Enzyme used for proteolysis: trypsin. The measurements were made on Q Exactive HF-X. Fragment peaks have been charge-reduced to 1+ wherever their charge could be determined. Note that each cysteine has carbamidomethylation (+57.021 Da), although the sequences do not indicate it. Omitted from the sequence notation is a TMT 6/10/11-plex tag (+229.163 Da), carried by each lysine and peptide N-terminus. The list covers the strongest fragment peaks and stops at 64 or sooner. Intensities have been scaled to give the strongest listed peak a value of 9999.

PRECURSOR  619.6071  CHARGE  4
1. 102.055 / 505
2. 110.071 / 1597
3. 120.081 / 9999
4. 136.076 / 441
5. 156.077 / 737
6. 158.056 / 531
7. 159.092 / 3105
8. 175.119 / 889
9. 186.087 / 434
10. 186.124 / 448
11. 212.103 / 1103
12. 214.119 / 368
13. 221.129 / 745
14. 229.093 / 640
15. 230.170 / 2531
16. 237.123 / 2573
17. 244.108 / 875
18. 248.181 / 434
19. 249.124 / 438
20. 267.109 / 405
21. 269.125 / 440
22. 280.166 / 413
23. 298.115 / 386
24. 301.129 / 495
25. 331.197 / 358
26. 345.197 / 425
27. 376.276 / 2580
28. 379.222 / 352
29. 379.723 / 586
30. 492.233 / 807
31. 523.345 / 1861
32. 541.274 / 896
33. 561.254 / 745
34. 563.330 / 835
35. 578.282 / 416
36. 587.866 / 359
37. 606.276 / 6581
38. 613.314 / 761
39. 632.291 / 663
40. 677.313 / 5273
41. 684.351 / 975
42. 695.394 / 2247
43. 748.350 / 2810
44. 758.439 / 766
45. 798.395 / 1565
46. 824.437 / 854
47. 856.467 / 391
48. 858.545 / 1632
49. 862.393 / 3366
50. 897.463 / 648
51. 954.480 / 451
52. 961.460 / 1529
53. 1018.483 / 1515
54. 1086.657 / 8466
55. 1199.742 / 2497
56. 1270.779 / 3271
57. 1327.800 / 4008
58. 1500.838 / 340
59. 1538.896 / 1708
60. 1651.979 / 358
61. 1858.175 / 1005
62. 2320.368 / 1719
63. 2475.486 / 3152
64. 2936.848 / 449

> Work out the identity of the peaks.
102.055: immonium E | 120.081: immonium F | 230.170: cleaved tag | 269.125: internal-GPN | 376.276: y1 | 523.345: y2 | 695.394: y4 | 824.437: y5 | 858.545: b4 | 1086.657: b6 | 1199.742: b7 | 1270.779: b8 | 1327.800: b9 | 1538.896: b11 | 1651.979: b12

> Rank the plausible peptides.
VKGDLDIAGPNLEGDFK (confident, 99%)

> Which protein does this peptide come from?
Neuroblast differentiation-associated protein AHNAK (AHNAK, Q09666), residues 3429 to 3445.

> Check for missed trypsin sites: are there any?
The missed-cleavage count is 1, with no cut after K2.

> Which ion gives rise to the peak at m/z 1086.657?
The ion observed at m/z 1086.657 is b6. It represents the first 6 residues (VKGDLD), charge 1+.